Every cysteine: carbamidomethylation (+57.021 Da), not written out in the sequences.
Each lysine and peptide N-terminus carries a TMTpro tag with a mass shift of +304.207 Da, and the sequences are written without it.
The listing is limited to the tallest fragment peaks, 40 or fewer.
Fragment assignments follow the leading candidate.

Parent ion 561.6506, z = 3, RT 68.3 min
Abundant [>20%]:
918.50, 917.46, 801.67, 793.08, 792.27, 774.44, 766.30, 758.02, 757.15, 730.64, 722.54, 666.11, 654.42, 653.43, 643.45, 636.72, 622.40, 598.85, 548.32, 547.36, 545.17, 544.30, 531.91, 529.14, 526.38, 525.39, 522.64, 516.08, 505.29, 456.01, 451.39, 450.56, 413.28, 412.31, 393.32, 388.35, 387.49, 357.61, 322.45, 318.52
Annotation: 412.31 [y4]; 653.43 [y6]; 516.08 [b7^2]; 525.39 [y5]; 547.36 [b2]; 636.72 [b9^2]; 917.46 [b6]; 413.28 [y4+i]; 456.01 [y9^2]; 387.49 [b4^2]; 548.32 [b2+i]
Rank 1: ELPESGIQLGT[-18.0106]PR
Reliability: 85%
Modified residues: dehydration on T11; Monoisotopic mass: 1681.9324 Da; Mass error: -1.4 ppm; Bond coverage: 6 of 12; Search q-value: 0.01; Taxon: Homo sapiens

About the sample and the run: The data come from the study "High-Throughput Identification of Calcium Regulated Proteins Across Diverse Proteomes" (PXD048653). The sample under study is from Homo sapiens. The sample: strain: HEK293T; material: cell lysate, soluble fraction after heating; treatment: thermal gradient 42-62 °C (PISA); fraction: 2. The proteins had been digested by trypsin. MS instrument: Orbitrap Eclipse | fragmentation: CID. Fragment m/z values are accurate only to about 0.5.